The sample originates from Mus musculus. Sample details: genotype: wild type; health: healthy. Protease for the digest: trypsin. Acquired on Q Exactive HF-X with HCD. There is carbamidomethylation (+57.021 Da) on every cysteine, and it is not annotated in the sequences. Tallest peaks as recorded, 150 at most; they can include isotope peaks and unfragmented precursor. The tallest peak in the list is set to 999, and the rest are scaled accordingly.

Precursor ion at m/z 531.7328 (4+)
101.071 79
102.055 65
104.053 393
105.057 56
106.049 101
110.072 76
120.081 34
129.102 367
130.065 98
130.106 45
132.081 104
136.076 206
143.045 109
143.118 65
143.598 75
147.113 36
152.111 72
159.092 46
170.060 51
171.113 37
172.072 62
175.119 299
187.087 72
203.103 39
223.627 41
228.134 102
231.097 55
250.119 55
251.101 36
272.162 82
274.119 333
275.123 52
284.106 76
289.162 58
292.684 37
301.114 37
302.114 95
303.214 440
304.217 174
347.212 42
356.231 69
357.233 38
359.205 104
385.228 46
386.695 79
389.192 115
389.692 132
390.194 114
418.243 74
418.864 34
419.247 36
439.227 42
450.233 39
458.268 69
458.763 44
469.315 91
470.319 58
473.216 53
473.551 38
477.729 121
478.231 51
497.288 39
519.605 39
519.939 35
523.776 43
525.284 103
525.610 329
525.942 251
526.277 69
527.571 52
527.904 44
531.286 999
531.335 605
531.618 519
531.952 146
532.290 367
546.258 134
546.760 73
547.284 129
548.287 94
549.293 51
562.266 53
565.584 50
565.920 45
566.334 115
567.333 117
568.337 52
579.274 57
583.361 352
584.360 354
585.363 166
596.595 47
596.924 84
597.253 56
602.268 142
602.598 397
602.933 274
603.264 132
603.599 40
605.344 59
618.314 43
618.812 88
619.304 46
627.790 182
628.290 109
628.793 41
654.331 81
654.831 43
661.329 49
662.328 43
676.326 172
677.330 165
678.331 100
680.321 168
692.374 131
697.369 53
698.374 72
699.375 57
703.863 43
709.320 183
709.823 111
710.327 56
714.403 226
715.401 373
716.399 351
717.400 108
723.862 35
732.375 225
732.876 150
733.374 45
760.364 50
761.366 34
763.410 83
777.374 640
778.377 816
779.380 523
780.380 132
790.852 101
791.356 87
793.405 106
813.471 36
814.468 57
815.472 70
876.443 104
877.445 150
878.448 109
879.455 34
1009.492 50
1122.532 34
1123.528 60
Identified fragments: y1 +R (175.119); y3^2 +RD (223.627); y7^2 (477.729); y8^2 +H (546.258); y9^2 +Y (627.790); y9^3 (418.864); y10^2 +Y (709.320); y10^3 (473.216); y11^2 +Y (790.852); y11^3 (527.571); y12^3 +N (565.584); b2 +DW (302.114); b2-H2O (284.106); a2 (274.119); Imm-Q (101.071); Imm-H (110.072); Imm-Y (136.076); Imm-W (159.092); a2 iso1 (275.123); y10^3 iso1 (473.551); y7^2 iso1 (478.231); y11^3 iso1 (527.904); y8^2 iso1 (546.760); y12^3 iso1 (565.920); y9^2 iso1 (628.290); y9^2 iso2 (628.793); y10^2 iso1 (709.823); y10^2 iso2 (710.327); y11^2 iso1 (791.356)
Proposed peptide: DWQNYYYHHQQDRDR
Certainty: 0.99
PTMs: none
Chemical formula: C93H122N30O29
Theoretical neutral mass: 2122.8994 Da
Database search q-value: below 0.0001
From protein: Heterogeneous nuclear ribonucleoprotein U-like protein 2 (Hnrnpul2, Q00PI9)
Taxon: Mus musculus
Observed mass: 2122.902 Da
Probably co-isolated: KGVAINMVTEEDKR (3+), giving y2 (303.214); b4 (356.231); y3 (418.243); b5 (469.315); y4 (547.284); y5 (676.326); y6 (777.374); y7 (876.443)